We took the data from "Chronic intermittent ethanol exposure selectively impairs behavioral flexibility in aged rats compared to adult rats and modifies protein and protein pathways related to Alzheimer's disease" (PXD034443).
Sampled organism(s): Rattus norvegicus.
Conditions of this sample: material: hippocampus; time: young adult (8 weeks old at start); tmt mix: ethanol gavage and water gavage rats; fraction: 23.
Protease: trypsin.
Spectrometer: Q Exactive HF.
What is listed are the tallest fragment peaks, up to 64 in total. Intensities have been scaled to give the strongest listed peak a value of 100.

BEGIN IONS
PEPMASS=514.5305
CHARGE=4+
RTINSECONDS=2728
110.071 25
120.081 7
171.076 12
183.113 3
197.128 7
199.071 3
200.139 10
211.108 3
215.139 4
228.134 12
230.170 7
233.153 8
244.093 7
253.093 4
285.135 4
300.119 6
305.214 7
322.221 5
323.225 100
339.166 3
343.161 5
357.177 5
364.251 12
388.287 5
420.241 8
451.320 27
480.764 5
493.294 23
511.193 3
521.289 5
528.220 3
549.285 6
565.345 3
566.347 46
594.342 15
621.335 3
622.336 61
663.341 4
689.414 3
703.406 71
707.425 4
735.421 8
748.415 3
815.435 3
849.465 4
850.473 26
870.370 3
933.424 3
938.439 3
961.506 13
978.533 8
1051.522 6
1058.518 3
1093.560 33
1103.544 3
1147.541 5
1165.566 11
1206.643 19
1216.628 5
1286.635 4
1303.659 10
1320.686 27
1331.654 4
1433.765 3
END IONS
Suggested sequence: [TMTpro]-TSELNLDQFHDK[TMTpro] - very strong
Mods: a TMTpro tag on the N-terminus and a TMTpro tag on K12 | Formula: C78[13C]14H145N19[15N]4O29 | Theoretical neutral mass: 2054.0930 Da | Precursor error: -0.0 ppm | Bonds covered: 10 of 11 | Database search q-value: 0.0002 | From protein: Calnexin (Canx, P35565) | Neutral mass: 2054.093 Da | Order taken from the database: T1-S2
Annotation: 110.071 -> imm H, 120.081 -> imm F, 200.139 -> internal LN-CO, 228.134 -> internal LN, 244.093 -> internal DQ, 253.093 -> internal HD, 285.135 -> internal FH, 305.214 -> tag ion, 339.166 -> internal ELN-H2O, 343.161 -> internal NLD, 357.177 -> internal ELN, 451.320 -> y1, 480.764 -> y5-H2O(2+), 493.294 -> b2, 528.220 -> internal DQFH, 566.347 -> y2, 594.342 -> a3, 622.336 -> b3, 703.406 -> y3, 707.425 -> a4, 735.421 -> b4, 849.465 -> b5, 850.473 -> y4, 961.506 -> y5-NH3, 978.533 -> y5, 1093.560 -> y6, 1206.643 -> y7, 1303.659 -> y8-NH3, 1320.686 -> y8, 1433.765 -> y9